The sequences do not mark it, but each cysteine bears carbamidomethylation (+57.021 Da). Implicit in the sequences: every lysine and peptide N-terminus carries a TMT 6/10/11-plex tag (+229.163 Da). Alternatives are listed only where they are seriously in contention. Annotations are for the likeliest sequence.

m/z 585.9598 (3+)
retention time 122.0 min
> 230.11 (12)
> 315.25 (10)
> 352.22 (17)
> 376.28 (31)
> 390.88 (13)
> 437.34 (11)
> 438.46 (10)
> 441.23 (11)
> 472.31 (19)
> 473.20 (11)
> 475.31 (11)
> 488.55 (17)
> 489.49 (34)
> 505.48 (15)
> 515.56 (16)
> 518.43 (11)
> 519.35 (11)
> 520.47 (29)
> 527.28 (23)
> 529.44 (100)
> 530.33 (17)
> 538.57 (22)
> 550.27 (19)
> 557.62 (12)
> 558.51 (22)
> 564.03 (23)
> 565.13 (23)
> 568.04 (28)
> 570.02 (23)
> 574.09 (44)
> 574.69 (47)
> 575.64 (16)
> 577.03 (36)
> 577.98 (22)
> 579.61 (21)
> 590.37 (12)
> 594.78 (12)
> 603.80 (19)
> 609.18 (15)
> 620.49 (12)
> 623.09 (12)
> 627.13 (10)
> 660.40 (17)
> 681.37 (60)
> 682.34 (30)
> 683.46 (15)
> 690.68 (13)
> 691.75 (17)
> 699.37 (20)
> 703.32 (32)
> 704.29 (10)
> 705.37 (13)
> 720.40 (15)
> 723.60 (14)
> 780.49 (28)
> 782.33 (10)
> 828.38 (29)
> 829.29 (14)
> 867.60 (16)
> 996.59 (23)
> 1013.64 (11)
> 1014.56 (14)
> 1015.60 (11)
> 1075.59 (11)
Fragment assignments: y3 at 437.34, y4 at 550.27, y5 at 681.37, y6 at 780.49, y6²⁺ at 390.88, y7²⁺ at 441.23, y9²⁺ at 527.28, y12²⁺ at 720.40, b3 at 590.37, b4 at 703.32, b8 at 1075.59, b8²⁺ at 538.57, b9²⁺ at 603.80, b10²⁺ at 660.40, b8-H2O²⁺ at 529.44, y5 M+1 at 682.34, b4 M+1 at 704.29
Ranked matches:
  SCILN(deam)GTVMLDM(ox)R (confidence 0.95)
Modifications: deamidation on N5 and oxidation on M12
Molecular formula: C69[13C]4H127N18[15N]O24S3
Share of listed intensity explained: 33%
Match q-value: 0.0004
Protein's organism: Homo sapiens
Precursor neutral mass: 1754.858 Da
Residues whose order the peaks leave open: C2-I3, N5-G6, D11-R13

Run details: The material is from Homo sapiens. Cleavage enzyme: trypsin. These are CID spectra acquired on Orbitrap Fusion. The fragment scans are low resolution (about ±0.5 m/z).